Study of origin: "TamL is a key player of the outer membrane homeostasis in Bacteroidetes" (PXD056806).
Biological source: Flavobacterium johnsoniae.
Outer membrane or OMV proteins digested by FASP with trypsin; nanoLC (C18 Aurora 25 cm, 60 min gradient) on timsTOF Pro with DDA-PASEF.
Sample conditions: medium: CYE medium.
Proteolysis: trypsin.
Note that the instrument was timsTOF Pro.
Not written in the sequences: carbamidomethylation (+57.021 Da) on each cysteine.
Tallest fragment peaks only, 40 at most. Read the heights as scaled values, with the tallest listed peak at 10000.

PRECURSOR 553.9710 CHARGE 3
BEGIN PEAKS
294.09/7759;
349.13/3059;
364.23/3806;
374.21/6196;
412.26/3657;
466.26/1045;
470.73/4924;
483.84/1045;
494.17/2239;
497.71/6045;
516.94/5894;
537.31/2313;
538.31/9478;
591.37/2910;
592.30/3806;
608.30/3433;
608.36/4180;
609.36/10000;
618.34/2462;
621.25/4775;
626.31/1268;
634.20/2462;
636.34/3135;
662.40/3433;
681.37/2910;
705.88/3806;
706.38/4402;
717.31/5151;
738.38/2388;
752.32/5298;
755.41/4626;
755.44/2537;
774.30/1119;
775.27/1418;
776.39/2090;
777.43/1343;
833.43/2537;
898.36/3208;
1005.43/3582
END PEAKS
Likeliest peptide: LHLLNADQFAAYRK
Probability correct: 99%
Also possible: none in contention
Chemical formula: C76H118N22O20
Calculated monoisotopic mass: 1658.8893 Da
Precursor error: +1.1 ppm
Matched intensity: 20%
Neutral mass: 1658.891 Da
Fragment annotation: 755.41 = y6 | 608.36 = y5 | 364.23 = b3 | 592.30 = y10^2 | 662.40 = b6 | 591.37 = b5 | 738.38 = y6-NH3 | 537.31 = y4 | 777.43 = b7